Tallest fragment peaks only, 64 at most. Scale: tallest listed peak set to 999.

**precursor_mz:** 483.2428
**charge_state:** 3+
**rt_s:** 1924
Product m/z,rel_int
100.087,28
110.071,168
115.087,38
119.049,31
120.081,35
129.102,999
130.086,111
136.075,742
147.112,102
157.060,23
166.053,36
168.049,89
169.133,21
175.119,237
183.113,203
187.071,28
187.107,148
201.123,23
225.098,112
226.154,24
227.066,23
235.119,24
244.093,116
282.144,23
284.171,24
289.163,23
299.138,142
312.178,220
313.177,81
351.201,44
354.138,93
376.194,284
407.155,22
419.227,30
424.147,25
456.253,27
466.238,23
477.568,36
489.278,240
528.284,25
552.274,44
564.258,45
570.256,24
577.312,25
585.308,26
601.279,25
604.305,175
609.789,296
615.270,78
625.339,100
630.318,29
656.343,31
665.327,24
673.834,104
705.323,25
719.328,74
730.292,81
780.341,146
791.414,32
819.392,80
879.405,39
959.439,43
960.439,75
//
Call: TKDREVDDLSNR
Confidence in the match: 99%
Modified residues: none | Formula: C57H98N20O24 | Matched intensity: 26% | Backbone bonds with an ion: 10 of 11 | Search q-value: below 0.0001 | Protein: LAS seventeen-binding protein 3 (LSB3, P43603) | Residues: 362-373 | Species: Saccharomyces cerevisiae | Measured neutral mass: 1446.707 Da | Order not shown by the fragments: R4-E5
Peak assignments: 175.119 is y1 +R; 289.163 is y2 +N; 376.194 is y3 +S; 489.278 is y4 +L; 604.305 is y5 +D; 719.328 is y6 +D; 552.274 is y9++ +REV; 609.789 is y10++ +D; 673.834 is y11++ +K; 630.318 is b5; 959.439 is b8 +VDD; 601.279 is y10-NH3++; 665.327 is y11-NH3++; 477.568 is p-NH3+++

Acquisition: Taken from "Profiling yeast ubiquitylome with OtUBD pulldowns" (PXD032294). The sample originates from Saccharomyces cerevisiae. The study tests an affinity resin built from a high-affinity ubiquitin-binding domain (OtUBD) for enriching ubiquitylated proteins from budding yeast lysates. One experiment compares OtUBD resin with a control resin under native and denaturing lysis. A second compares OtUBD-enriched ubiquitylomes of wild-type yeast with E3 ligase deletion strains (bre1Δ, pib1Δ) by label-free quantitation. The sample: material: whole cell lysate, affinity pulldown eluate; medium: YPD; time: mid-exponential phase. The proteins had been digested by trypsin. Instrument = Q Exactive.